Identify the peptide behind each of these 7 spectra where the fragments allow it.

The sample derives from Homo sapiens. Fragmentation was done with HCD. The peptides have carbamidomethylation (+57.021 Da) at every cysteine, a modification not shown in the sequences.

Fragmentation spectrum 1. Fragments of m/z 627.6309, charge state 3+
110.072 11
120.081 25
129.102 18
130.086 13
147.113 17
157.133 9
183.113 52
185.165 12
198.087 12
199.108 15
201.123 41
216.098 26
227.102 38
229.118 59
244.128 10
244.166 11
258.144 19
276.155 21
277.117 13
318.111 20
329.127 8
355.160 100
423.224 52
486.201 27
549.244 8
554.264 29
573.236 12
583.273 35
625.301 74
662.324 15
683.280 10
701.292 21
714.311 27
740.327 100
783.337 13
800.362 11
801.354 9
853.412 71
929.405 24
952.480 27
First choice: LDPEQMSQVLDAMFEK, probability 99%
Assigned peaks: 355.16 -> PEQ internal, 740.33 -> y6, 625.30 -> y5, 853.41 -> y7, 229.12 -> b2, 423.22 -> y3, 201.12 -> a2, 227.10 -> PE internal, 583.27 -> b5, 554.26 -> y4, 952.48 -> y8, 714.31 -> b6, 486.20 -> PEQM internal, 216.10 -> SQ internal, 120.08 -> immonium F, 929.41 -> b8, 701.29 -> PEQMSQ internal, 276.16 -> y2, 318.11 -> DAM internal, 258.14 -> y2-18, 129.10 -> y1-18, 147.11 -> y1, 199.11 -> PE-28 internal, 130.09 -> y1-17, 783.34 -> b7-18, 277.12 -> FE internal, 198.09 -> SQ-18 internal, 573.24 -> PEQMS internal

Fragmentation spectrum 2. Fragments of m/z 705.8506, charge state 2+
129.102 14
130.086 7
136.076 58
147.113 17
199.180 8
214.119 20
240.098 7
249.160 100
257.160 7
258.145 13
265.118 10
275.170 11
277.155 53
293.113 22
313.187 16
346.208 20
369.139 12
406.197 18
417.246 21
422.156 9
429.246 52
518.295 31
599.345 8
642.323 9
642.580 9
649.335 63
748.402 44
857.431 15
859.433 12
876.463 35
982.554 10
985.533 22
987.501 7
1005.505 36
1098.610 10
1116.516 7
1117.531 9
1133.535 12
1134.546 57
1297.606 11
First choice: IYEQ(deam)QVMTAAQK, probability 99%
Assigned peaks: 249.16 -> a2, 649.34 -> y6, 136.08 -> immonium Y, 1134.55 -> y10, 277.16 -> b2, 748.40 -> y7, 1005.51 -> y9, 876.46 -> y8, 518.30 -> y5, 293.11 -> YE internal, 417.25 -> y4, 346.21 -> y3, 406.20 -> b3, 147.11 -> y1, 129.10 -> y1-18, 258.15 -> y2-17, 859.43 -> y8-17, 1297.61 -> y11, 275.17 -> y2, 265.12 -> YE-28 internal, 1117.53 -> y10-17, 422.16 -> YEQ(deam) internal, 987.50 -> y9-18, 257.16 -> y2-18, 130.09 -> y1-17

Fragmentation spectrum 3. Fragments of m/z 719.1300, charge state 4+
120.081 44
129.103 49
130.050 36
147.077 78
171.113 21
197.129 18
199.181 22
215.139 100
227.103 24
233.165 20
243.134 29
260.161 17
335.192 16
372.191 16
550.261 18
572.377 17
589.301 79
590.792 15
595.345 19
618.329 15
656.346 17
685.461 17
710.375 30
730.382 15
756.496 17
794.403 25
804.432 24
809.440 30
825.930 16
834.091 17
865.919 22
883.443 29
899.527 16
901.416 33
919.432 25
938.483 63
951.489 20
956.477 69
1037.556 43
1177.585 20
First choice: LKIHAREIFDSRGN(deam)PTVEVDLFTSK, probability 80%; or LKIHAREIFDSRGNPTVEVDLFTSK with an M+1 precursor, probability 5%
Assigned peaks for the first candidate: 589.30 -> y16^3+, 938.48 -> y8, 129.10 -> y1-18, 120.08 -> immonium F, 1037.56 -> y9, 809.44 -> y7, 710.38 -> y6, 883.44 -> y16^2+, 595.35 -> y5, 335.19 -> y3, 825.93 -> y15^2+, 618.33 -> y11^2+

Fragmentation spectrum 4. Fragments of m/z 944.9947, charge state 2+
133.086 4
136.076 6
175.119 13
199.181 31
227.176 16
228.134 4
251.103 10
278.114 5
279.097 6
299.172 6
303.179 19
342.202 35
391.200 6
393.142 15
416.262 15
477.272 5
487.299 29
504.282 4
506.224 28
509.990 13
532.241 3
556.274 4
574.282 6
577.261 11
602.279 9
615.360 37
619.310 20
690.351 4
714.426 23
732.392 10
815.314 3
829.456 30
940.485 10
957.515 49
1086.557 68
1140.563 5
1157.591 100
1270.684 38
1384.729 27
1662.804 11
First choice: IIDYNLAEQDVQALQR, probability 99%
Assigned peaks: 1157.59 -> y10, 1086.56 -> y9, 957.52 -> y8, 1270.68 -> y11, 615.36 -> y5, 342.20 -> b3, 199.18 -> a2, 829.46 -> y7, 487.30 -> y4, 506.22 -> IDYN internal, 1384.73 -> y12, 714.43 -> y6, 619.31 -> b5, 303.18 -> y2, 227.18 -> b2, 416.26 -> y3, 393.14 -> DYN internal, 175.12 -> y1, 1662.80 -> y14, 940.49 -> y8-17, 732.39 -> b6, 251.10 -> DY-28 internal, 602.28 -> b5-17, 391.20 -> YNL internal, 279.10 -> DY internal, 299.17 -> NLA internal, 136.08 -> immonium Y, 278.11 -> YN internal, 1140.56 -> y10-17, 228.13 -> NL internal

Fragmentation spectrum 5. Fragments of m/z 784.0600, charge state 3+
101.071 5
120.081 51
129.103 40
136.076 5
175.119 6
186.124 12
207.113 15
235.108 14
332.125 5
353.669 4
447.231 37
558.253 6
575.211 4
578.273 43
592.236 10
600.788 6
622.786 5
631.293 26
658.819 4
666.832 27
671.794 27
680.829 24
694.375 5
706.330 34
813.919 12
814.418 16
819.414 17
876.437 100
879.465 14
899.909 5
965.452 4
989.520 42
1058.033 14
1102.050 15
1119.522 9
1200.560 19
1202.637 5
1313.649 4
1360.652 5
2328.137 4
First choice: FSDNQLQEGKNVIGLQMGTNR with an M+1 precursor, probability 90%
Assigned peaks: 876.44 -> y8, 120.08 -> immonium F, 578.27 -> y5, 989.52 -> y9, 447.23 -> y4, 706.33 -> y6, 631.29 -> b11^2+, 680.83 -> b12^2+, 819.41 -> y7, 814.42 -> y15-17^2+, 207.11 -> a2, 235.11 -> b2, 879.47 -> y16^2+, 1058.03 -> y19^2+, 186.12 -> GK internal, 592.24 -> b5, 175.12 -> y1, 1360.65 -> b12, 694.38 -> y13^2+, 622.79 -> b11-17^2+, 1202.64 -> y11, 101.07 -> immonium Q, 332.13 -> b3-18, 353.67 -> y6^2+, 575.21 -> b5-17

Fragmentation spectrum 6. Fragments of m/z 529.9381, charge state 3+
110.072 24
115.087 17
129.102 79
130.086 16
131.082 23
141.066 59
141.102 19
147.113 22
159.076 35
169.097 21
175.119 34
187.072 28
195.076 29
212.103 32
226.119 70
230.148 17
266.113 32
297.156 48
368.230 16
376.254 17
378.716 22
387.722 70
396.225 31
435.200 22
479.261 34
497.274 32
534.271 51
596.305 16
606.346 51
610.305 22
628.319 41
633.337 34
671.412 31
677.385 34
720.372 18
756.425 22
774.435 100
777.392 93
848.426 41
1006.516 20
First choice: ADPQAVTMPATETKK, probability 99%
Assigned peaks: 774.44 -> y7, 129.10 -> y1-18, 387.72 -> y7^2+, 606.35 -> y5, 297.16 -> PQA internal, 159.08 -> a2, 677.39 -> y6, 497.27 -> PQAVT internal, 266.11 -> b3-18, 396.23 -> PQAV internal, 187.07 -> b2, 378.72 -> y7-18^2+, 147.11 -> y1, 756.43 -> y7-18, 1006.52 -> y9, 376.25 -> y3, 130.09 -> y1-17

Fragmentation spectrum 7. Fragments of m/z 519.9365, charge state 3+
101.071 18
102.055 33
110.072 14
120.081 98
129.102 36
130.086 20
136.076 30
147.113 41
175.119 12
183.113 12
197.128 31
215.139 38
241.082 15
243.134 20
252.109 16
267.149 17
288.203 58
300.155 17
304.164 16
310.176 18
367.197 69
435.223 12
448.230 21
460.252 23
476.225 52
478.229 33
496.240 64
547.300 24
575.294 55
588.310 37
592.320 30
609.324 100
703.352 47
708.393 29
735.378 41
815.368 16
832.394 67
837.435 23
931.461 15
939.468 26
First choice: ELNHVQEVLEGYK, probability 99%
Assigned peaks: 609.32 -> y5, 367.20 -> y3, 832.39 -> b7-18, 496.24 -> y4, 575.29 -> b5-18, 476.23 -> b4-18, 703.35 -> b6-18, 147.11 -> y1, 215.14 -> a2, 129.10 -> y1-18, 478.23 -> y4-18, 102.06 -> a1, 136.08 -> immonium Y, 708.39 -> y6, 837.44 -> y7, 243.13 -> b2, 130.09 -> y1-17, 101.07 -> immonium Q, 310.18 -> y2, 300.16 -> LEG internal, 252.11 -> NH internal, 931.46 -> b8-18, 110.07 -> immonium H
Probably co-isolated: VGFFQGDIR [z=2] - 175.12 -> y1, 288.20 -> y2, 304.16 -> b3, 460.25 -> y4, 588.31 -> y5, 735.38 -> y6, 939.47 -> y8